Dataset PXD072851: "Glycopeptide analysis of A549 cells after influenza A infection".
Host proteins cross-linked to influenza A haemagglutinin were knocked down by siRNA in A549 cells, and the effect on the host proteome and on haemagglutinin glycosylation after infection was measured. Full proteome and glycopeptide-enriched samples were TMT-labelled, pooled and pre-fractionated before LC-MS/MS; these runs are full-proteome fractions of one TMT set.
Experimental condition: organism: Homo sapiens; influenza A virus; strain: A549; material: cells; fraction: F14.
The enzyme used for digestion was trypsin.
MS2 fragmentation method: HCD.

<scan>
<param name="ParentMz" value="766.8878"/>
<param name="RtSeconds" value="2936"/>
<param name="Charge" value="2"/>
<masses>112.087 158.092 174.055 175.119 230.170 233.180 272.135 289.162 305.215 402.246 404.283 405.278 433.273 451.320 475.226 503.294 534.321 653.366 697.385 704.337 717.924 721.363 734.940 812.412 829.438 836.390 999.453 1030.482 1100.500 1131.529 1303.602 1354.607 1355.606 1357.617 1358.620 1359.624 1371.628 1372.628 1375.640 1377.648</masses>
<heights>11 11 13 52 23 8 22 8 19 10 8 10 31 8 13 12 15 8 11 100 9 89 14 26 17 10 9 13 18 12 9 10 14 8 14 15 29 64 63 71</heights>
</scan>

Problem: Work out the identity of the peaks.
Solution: 175.119 y1+ +R | 289.162 y2+ +N | 402.246 y3+ +L | 503.294 y4+ +T | 721.363 y5+ +W(diox) | 836.390 y6+ +D | 999.453 y7+ +Y | 1100.500 y8+ +T | 433.273 b1+ +(tmtpro)-Q | 534.321 b2+ +T | 697.385 b3+ +Y | 812.412 b4+ +D | 1030.482 b5+ +W(diox) | 1131.529 b6+ +T | 158.092 y1-NH3+ | 272.135 y2-NH3+ | 704.337 y5-NH3+ | 405.278 a1+ | 112.087 immonium R-NH3 | 305.215 tag ion

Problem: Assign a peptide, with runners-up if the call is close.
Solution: (tmtpro)-QTYDW(diox)TLNR
P(correct): 90%

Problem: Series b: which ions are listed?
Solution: b1, b2, b3, b4, b5 and b6.

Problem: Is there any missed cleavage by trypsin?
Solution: Zero.

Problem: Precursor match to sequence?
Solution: Theory gives m/z 766.8869; the error is then +1.2 ppm.